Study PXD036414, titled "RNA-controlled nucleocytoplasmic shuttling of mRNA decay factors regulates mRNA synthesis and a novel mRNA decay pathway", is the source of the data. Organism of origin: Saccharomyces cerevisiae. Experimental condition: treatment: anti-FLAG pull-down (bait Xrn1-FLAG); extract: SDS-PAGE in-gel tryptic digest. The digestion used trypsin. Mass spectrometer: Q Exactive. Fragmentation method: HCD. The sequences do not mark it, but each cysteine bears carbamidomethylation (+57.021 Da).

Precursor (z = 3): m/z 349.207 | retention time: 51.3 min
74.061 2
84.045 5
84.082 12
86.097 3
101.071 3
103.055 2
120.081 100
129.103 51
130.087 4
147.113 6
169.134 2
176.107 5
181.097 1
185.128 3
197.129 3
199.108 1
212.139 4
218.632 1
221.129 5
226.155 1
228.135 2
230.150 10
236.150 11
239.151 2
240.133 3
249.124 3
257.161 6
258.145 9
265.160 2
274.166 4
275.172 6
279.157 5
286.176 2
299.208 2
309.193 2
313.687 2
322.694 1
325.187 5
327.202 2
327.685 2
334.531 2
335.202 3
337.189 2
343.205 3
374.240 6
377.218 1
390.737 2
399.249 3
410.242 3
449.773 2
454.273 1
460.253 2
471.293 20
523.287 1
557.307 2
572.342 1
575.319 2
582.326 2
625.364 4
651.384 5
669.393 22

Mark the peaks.
147.11 is y1 | 74.06 is y1++ | 275.17 is y2 | 374.24 is y3 | 471.29 is y4 | 236.15 is y4++ | 572.34 is y5 | 669.39 is y6 | 335.20 is y6++ | 399.25 is y7++ | 449.77 is y8++ | 249.12 is b2 | 377.22 is b3 | 575.32 is b5 | 129.10 is y1-H2O | 130.09 is y1-NH3 | 257.16 is y2-H2O | 258.15 is y2-NH3 | 651.38 is y6-H2O | 390.74 is y7-NH3++ | 557.31 is b5-H2O | 279.16 is b5-H2O++ | 327.69 is b6-H2O++ | 221.13 is a2 | 343.21 is precursor-H2O+++ | 169.13 is int. PV-CO | 181.10 is int. PT-H2O | 197.13 is int. PV | 199.11 is int. PT | 212.14 is int. TK-H2O | 226.16 is int. KP | 228.14 is int. VQ | 230.15 is int. TK | 309.19 is int. TKP-H2O | 325.19 is int. PVQ | 327.20 is int. TKP | 523.29 is int. PTPVQ | 84.05 is imm Q-NH3 | 84.08 is imm K-NH3 | 101.07 is imm Q | 120.08 is imm F

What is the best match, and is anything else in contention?
1) FTKPTPVQK - 99%

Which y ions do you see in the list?
y1, y2, y3, y4, y5, y6, y7 and y8.

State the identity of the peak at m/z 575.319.
Ion b5 is the peak at m/z 575.319: the first 5 residues (FTKPT), charge 1+.

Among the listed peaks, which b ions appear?
b2, b3 and b5.